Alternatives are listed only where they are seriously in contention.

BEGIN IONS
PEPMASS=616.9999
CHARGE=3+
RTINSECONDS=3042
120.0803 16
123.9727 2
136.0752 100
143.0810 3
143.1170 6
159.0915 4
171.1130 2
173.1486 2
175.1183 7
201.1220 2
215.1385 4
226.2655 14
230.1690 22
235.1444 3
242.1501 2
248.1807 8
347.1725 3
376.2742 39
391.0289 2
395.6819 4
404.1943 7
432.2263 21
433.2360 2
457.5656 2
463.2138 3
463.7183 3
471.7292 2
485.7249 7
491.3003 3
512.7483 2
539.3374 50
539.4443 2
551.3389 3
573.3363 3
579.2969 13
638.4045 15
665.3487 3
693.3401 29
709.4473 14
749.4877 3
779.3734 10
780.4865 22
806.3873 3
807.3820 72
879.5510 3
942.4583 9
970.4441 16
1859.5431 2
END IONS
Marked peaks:
376.27  y1+
539.34  y2+
638.40  y3+
709.45  y4+
780.49  y5+
879.55  y6+
432.23  b2+
579.30  b3+
693.34  b4+
807.38  b5+
970.44  b6+
665.35  a4+
143.08  AA internal
143.12  VA-CO internal
171.11  VA internal
242.15  VAA internal
120.08  F immonium
136.08  Y immonium
230.17  intact tag
Peptide call: (+229.16)-SDFNNYVAAVYK(+229.16) (0.99)
Mods: a TMT 6/10/11-plex tag on the N-terminus and a TMT 6/10/11-plex tag on K12
Molecular formula: C80[13C]8H131N17[15N]2O24
Monoisotopic mass: 1847.9823 Da
Error: -2.4 ppm
Cleavages seen: 10 of 11
Species: Homo sapiens
Neutral mass: 1847.978 Da
Stretches of unproven order: S1-D2

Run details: The biological source of the sample is Homo sapiens. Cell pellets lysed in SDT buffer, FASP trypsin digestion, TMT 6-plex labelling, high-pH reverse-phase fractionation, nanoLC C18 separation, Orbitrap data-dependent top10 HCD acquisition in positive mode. Sample details: strain: SaOS-2; material: osteosarcoma cells; tmt mix: MST4 overexpression and empty vector control, three replicates each. The digest was prepared with trypsin. MS instrument: Orbitrap Fusion | fragmentation: HCD.